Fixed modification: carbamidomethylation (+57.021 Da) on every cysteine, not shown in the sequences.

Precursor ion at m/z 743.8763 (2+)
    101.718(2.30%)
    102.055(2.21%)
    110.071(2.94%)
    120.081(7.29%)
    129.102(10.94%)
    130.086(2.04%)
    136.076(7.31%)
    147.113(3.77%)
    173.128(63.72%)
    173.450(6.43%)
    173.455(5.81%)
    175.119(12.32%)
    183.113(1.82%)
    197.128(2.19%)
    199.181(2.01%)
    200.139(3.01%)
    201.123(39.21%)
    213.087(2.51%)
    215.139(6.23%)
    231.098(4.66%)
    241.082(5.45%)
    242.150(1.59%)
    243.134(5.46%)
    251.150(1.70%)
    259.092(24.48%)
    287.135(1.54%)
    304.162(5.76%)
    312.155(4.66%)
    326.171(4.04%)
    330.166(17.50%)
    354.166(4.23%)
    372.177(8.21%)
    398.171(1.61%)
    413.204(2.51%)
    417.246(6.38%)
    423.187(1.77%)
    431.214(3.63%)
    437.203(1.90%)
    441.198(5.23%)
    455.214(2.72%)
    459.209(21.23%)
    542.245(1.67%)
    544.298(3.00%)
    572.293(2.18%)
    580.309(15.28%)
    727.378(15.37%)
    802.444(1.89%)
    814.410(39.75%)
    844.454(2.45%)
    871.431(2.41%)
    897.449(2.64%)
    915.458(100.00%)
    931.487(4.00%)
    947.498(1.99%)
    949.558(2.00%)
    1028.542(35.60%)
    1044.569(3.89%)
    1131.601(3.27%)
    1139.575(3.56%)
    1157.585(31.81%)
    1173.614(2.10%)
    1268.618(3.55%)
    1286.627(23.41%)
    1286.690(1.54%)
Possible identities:
1. SLEEITSFYIER - almost certain, 99%
PTMs: none
Matched intensity: 86%
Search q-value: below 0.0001
From protein: Cysteine--tRNA ligase (cysS, A0AA86ALN0)
Taxon: Sulfurospirillum multivorans
Annotated peaks:
    101.718(2.30%) (?)
    102.055(2.21%) (imm(E))
    110.071(2.94%) (?)
    120.081(7.29%) (imm(F))
    129.102(10.94%) (?)
    130.086(2.04%) (?)
    136.076(7.31%) (imm(Y))
    147.113(3.77%) (?)
    173.128(63.72%) (a2)
    173.450(6.43%) (?)
    173.455(5.81%) (?)
    175.119(12.32%) (y1)
    183.113(1.82%) (b2-H2O)
    197.128(2.19%) (IT-H2O internal)
    199.181(2.01%) (?)
    200.139(3.01%) (?)
    201.123(39.21%) (b2)
    213.087(2.51%) (?)
    215.139(6.23%) (IT internal)
    231.098(4.66%) (EE-CO internal)
    241.082(5.45%) (EE-H2O internal)
    242.150(1.59%) (?)
    243.134(5.46%) (LE internal)
    251.150(1.70%) (?)
    259.092(24.48%) (EE internal)
    287.135(1.54%) (y2-NH3)
    304.162(5.76%) (y2)
    312.155(4.66%) (b3-H2O)
    326.171(4.04%) (?)
    330.166(17.50%) (b3)
    354.166(4.23%) (LEE-H2O internal)
    372.177(8.21%) (LEE internal)
    398.171(1.61%) (SFY internal)
    413.204(2.51%) (?)
    417.246(6.38%) (y3)
    423.187(1.77%) (?)
    431.214(3.63%) (a4)
    437.203(1.90%) (?)
    441.198(5.23%) (b4-H2O)
    455.214(2.72%) (?)
    459.209(21.23%) (b4)
    542.245(1.67%) (?)
    544.298(3.00%) (a5)
    572.293(2.18%) (b5)
    580.309(15.28%) (y4)
    727.378(15.37%) (y5)
    802.444(1.89%) (?)
    814.410(39.75%) (y6)
    844.454(2.45%) (?)
    871.431(2.41%) (?)
    897.449(2.64%) (y7-H2O)
    915.458(100.00%) (y7)
    931.487(4.00%) (?)
    947.498(1.99%) (?)
    949.558(2.00%) (?)
    1028.542(35.60%) (y8)
    1044.569(3.89%) (?)
    1131.601(3.27%) (?)
    1139.575(3.56%) (y9-H2O)
    1157.585(31.81%) (y9)
    1173.614(2.10%) (?)
    1268.618(3.55%) (y10-H2O)
    1286.627(23.41%) (y10)
    1286.690(1.54%) (?)

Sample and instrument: The study covers Sulfurospirillum multivorans and Sulfurospirillum cavolei NBRC 109482. The sample: material: cells; extract: crude extract, short SDS gel cleanup. Protein cleavage by trypsin. Mass spectrometer: Orbitrap Fusion. Fragmentation method: HCD.